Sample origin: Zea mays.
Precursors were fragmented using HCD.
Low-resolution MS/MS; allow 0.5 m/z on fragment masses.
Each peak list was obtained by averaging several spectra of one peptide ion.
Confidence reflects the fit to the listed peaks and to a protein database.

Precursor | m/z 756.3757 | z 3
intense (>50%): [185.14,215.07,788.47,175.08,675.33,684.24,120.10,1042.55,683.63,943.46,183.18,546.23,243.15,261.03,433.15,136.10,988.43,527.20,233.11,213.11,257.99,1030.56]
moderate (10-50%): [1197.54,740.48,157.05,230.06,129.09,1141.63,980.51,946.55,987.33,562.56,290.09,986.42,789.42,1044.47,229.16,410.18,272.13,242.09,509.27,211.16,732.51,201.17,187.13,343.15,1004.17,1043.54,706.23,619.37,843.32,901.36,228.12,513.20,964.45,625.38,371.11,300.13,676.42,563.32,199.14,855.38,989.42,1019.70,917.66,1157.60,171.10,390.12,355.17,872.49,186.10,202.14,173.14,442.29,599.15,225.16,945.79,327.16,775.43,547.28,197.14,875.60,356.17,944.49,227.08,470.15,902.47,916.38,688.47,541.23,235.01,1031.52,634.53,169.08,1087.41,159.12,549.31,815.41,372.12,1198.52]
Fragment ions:
- 175.08: y1
- 433.15: y4
- 546.23: y5
- 675.33: y6
- 788.47: y7
- 901.36: y8
- 1030.56: y9
- 1004.17: y17++
- 261.03: b2
- 390.12: b3
- 916.38: b7
- 527.20: b8++
- 619.37: b10++
- 684.24: b11++
- 740.48: b12++
- 946.55: b16++
- 157.05: y1-H2O
- 233.11: a2
- 120.10: imm. F
- 547.28: y5 iso1
- 789.42: y7 iso1
- 1031.52: y9 iso1
Sequence: MEELEHFHALEILELGSNR
Chance of being right: 99%
Calculated mass: 2266.1052 Da
Intensity explained: 28%
Bond coverage: 12 of 18
Order taken from the database: M1-E2, L4-F7, A9-L10, S17-N18